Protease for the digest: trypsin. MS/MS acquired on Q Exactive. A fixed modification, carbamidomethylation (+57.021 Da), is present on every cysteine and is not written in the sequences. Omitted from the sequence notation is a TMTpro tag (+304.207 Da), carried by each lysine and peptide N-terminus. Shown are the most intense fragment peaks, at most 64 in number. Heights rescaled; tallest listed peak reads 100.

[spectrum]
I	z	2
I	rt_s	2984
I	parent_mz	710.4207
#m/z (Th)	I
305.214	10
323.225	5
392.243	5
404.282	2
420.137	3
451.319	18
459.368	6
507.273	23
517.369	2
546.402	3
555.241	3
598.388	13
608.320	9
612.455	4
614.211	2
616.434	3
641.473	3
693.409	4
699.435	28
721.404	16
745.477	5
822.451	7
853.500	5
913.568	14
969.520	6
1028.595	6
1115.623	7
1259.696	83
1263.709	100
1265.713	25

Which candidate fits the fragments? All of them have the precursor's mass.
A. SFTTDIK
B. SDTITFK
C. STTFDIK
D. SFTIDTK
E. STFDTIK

The peptide is SDTITFK (B). b and y ions matched: 4 for A, 11 for B, 4 for C, 4 for D and 4 for E.

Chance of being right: 0.99
Marked peaks: cleaved tag = 305.214 | b1+ = 392.243 | y1+ = 451.319 | b2+ = 507.273 | y2+ = 598.388 | b3+ = 608.320 | a4+ = 693.409 | y3+ = 699.435 | b4+ = 721.404 | b5+ = 822.451 | y5+ = 913.568 | b6+ = 969.520 | y6+ = 1028.595